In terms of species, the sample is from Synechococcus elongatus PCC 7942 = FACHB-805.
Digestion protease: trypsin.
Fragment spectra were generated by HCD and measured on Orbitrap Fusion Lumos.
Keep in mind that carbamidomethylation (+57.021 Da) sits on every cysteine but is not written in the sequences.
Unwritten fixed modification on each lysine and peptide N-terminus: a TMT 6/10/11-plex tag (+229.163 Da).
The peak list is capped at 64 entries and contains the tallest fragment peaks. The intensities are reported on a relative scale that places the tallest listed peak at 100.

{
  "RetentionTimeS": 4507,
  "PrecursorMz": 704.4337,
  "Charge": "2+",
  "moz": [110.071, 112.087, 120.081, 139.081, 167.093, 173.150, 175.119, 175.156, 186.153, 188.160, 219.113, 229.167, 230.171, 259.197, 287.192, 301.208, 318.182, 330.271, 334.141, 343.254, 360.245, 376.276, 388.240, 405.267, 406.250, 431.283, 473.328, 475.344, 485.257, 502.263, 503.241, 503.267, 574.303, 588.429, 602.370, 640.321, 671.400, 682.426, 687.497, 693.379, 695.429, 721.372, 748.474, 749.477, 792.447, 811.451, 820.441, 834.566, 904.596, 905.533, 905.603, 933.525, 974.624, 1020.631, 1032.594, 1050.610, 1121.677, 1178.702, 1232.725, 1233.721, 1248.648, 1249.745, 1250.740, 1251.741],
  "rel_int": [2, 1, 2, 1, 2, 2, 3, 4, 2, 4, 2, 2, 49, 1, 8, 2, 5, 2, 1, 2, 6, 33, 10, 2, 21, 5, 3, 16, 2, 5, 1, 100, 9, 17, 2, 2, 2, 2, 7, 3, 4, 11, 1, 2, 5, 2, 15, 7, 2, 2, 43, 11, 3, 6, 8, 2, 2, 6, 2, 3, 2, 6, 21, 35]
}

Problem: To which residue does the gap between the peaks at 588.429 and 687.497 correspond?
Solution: They sit 99.068 apart, and that matches valine (V) (residue mass 99.068).

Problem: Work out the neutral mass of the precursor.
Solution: 1406.853 Da [(m/z − 1.00728) × 2].

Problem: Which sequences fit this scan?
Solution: GTN(deam)AFVLVK (0.99)

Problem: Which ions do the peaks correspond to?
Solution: {"503.267": "b3", "230.171": "cleaved tag", "905.603": "y6", "376.276": "y1", "588.429": "y3", "475.344": "y2", "820.441": "b6", "721.372": "b5", "933.525": "b7", "388.240": "b2", "574.303": "b4", "287.192": "b1", "1032.594": "b8", "834.566": "y5", "687.497": "y4", "360.245": "a2", "1020.631": "y7", "792.447": "a6", "318.182": "AFV internal", "695.429": "prec-H2O++", "693.379": "a5", "905.533": "a7", "120.081": "F immonium", "1121.677": "y8", "485.257": "b3-H2O", "219.113": "AF internal", "259.197": "a1", "334.141": "N(deam)AF internal"}

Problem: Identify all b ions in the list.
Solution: b1, b2, b3, b4, b5, b6, b7 and b8.

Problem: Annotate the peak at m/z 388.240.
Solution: The peak at m/z 388.240 is b2: the first 2 residues (GT), charge 1+.

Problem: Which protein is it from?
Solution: Large ribosomal subunit protein uL10 (rplJ, Q31QK5), residues 79 to 87.